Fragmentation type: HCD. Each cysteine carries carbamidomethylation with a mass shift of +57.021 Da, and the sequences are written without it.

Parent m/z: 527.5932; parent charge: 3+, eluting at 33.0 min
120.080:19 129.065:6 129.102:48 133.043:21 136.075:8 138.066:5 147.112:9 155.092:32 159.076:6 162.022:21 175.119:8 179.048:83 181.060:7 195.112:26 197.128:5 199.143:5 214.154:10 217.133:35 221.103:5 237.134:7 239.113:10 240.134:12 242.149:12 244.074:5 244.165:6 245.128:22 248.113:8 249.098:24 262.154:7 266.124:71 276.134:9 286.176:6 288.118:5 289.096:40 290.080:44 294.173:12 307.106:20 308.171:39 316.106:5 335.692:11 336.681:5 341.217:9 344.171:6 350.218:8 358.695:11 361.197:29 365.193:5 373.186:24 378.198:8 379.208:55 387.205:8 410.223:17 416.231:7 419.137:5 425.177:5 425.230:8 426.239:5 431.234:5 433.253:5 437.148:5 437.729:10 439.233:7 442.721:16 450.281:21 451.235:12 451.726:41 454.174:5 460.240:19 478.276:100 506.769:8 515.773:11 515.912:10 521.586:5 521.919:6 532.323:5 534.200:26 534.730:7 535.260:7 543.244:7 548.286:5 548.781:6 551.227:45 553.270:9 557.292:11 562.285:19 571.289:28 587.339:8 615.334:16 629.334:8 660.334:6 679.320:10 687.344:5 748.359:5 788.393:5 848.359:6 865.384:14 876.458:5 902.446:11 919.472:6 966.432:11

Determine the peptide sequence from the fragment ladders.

Precursor m/z = 527.5932, charge = 3+, neutral mass = 1579.758 Da.

y ions, from the C-terminus, starting at water plus a proton (19.018):
y1 179.048: +160.030 = C(+57.02)
y2 307.106: +128.058 = Q
y3 454.174: +147.068 = F
y4 551.227: +97.053 = P
y5 679.320: +128.093 = K
y? 865.384: +186.064 = possibly W, or A + D, or E + G
y? 966.432: +101.048 = T
Mass difference, last y ion to MH+: 614.33 = residues not identified by this step

b fragments, read from the N-terminus, starting with one proton (1.007):
b2 266.124: +265.117 = possibly H + Q
b3 379.208: +113.084 = L/I
b4 478.276: +99.068 = V
b5 615.334: +137.058 = H
b? 902.446: +287.112 = possibly T + W

Reading, N- to C-terminus: [gap 265.117]LVHT[gap 186.064]KPFQC (unresolved stretches are given as masses). Mass does not tell L from I, so L stands for either.

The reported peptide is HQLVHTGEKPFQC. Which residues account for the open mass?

HQ weighs 265.117, for the gap of 265.117.
GE weighs 186.064, for the gap of 186.064.
Total: 1579.757 Da calculated, 1579.758 Da from the precursor.

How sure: high
Fragment assignments: [(120.08, "immonium F"), (133.04, "immonium C(cam)"), (159.08, "int TG"), (179.05, "y1"), (214.15, "int QL-CO"), (217.13, "int PF-CO"), (221.10, "int HT-H2O"), (237.13, "int VH"), (239.11, "int HT"), (242.15, "int QL"), (245.13, "int PF"), (248.11, "b2-H2O"), (249.10, "b2-NH3"), (266.12, "b2"), (276.13, "int FQ"), (288.12, "int TGE"), (289.10, "y2-H2O"), (290.08, "y2-NH3"), (307.11, "y2"), (308.17, "b5²⁺"), (341.22, "int QLV"), (350.22, "int LVH"), (358.70, "b6²⁺"), (361.20, "b3-H2O"), (373.19, "int PFQ"), (378.20, "b7-H2O²⁺"), (379.21, "b3"), (387.21, "b7²⁺"), (425.18, "int HTGE"), (437.15, "y3-NH3"), (442.72, "b8-H2O²⁺"), (450.28, "a4"), (451.73, "b8²⁺"), (454.17, "y3"), (478.28, "b4"), (506.77, "b9-H2O²⁺"), (515.77, "b9²⁺"), (521.59, "precursor-H2O³⁺"), (521.92, "precursor-NH3³⁺"), (534.20, "y4-NH3"), (543.24, "y9-H2O²⁺"), (551.23, "y4"), (587.34, "a5"), (615.33, "b5"), (679.32, "y5"), (848.36, "y7-NH3"), (865.38, "y7"), (902.45, "b8"), (966.43, "y8")]